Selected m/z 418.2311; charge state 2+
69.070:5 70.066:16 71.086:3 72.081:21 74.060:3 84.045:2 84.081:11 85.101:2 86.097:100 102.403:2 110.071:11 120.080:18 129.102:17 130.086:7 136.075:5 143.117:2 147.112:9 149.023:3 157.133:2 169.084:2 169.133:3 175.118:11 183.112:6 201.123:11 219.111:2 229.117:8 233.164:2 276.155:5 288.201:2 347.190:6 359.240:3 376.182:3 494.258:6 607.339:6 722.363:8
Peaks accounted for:
y1 147.11
y2 276.16
y3 347.19
y4 494.26
y5 607.34
y6 722.36
b2 229.12
y1-H2O 129.10
y1-NH3 130.09
a2 201.12
internal-FA 219.11
internal-DLF 376.18
immonium E-H2O 84.05
immonium K-NH3 84.08
immonium L/I 86.10
immonium F 120.08
Putative peptide: IDLFAEK
Estimated confidence: 99%
Mods: none | Calculated monoisotopic mass: 834.4487 Da | Precursor error: -1.3 ppm | Matched intensity: 67% | Bond coverage: 6 of 6 | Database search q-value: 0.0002 | Protein match: Guanine nucleotide-binding protein alpha-2 subunit (GPA2, P10823) | Residues: 367-373

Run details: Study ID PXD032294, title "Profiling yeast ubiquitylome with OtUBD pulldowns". Origin (species): Saccharomyces cerevisiae. Recorded for this sample: material: whole cell lysate, affinity pulldown eluate; medium: YPD; time: mid-exponential phase. Enzyme: trypsin. The instrument was Q Exactive.